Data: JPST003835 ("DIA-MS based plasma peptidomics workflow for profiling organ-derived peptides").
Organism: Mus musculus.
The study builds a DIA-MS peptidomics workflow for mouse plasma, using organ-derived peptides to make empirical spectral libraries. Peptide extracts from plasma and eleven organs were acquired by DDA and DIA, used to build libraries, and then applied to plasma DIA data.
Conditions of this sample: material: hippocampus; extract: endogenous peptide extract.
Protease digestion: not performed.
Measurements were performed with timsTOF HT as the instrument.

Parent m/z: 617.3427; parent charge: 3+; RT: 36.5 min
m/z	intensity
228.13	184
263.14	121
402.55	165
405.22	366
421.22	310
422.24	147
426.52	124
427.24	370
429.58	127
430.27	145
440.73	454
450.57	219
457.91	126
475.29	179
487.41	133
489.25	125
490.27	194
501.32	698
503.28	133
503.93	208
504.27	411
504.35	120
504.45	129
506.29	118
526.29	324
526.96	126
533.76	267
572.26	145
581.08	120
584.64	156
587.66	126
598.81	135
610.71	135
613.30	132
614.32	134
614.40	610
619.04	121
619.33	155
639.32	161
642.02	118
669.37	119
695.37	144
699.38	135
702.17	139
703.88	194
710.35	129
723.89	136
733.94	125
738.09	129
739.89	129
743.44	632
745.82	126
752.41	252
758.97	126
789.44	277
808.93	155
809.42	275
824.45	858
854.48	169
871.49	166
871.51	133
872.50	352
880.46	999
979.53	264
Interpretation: AVPRGEAAGAVQELARALA
Match probability: 99%
Elemental formula: C79H136N26O25
Calculated mass: 1849.0170 Da
Error: -5.8 ppm
Share of listed intensity explained: 45%
Bond coverage: 9 of 18
Protein match: ProSAAS (Pcsk1n, Q9QXV0)
Taxon: Mus musculus
Precursor neutral mass: 1849.006 Da
Fragment assignments:
430.27: y4
501.32: y5
614.40: y6
743.44: y7
871.49: y8
752.41: b8
809.42: b9
405.22: b9^2
880.46: b10
440.73: b10^2
979.53: b11
490.27: b11^2
824.45: b17^2
854.48: y8-NH3
427.24: y8-H2O^2